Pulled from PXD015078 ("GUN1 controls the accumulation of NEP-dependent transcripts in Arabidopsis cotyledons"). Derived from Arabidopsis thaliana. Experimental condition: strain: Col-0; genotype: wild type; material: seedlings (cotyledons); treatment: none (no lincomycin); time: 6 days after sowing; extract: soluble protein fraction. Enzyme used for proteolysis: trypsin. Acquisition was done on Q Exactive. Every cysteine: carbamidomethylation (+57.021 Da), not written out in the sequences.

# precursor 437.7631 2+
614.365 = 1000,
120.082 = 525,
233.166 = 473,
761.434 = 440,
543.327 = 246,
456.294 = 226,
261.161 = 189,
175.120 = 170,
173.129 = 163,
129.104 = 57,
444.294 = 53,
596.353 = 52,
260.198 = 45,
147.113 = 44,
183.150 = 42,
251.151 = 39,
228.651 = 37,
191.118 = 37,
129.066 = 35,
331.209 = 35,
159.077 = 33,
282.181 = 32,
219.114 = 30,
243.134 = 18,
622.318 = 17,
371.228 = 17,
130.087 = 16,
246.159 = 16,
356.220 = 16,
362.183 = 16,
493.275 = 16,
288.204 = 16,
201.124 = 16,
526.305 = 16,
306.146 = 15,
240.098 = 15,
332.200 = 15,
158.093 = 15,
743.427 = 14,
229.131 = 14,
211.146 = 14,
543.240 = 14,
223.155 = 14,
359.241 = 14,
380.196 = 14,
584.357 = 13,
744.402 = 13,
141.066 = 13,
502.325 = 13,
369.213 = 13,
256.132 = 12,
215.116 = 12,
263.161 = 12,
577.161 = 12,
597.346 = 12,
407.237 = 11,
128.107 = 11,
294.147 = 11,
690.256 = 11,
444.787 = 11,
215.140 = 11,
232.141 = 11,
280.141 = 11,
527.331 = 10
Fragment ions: 120.082 (immonium F) | 141.066 (AS-H2O internal) | 158.093 (y1-NH3) | 159.077 (AS internal) | 175.120 (y1) | 183.150 (PL-CO internal) | 191.118 (FA-CO internal) | 211.146 (PL internal) | 219.114 (FA internal) | 228.651 (y4 2+) | 229.131 (y2-NH3) | 233.166 (a2) | 246.159 (y2) | 256.132 (ASP internal) | 261.161 (b2) | 263.161 (y5-H2O 2+) | 282.181 (PLA internal) | 306.146 (FAS internal) | 332.200 (b3) | 359.241 (y3) | 369.213 (ASPL internal) | 456.294 (y4) | 526.305 (y5-NH3) | 543.327 (y5) | 596.353 (y6-H2O) | 614.365 (y6) | 743.427 (y7-H2O) | 744.402 (y7-NH3) | 761.434 (y7)
Ranked matches:
1. IFASPLAR [near certain]
Monoisotopic mass: 873.5072 Da; Error: +5.0 ppm; Explained intensity: 82%; Bond coverage: 7 of 7; Observed mass: 873.512 Da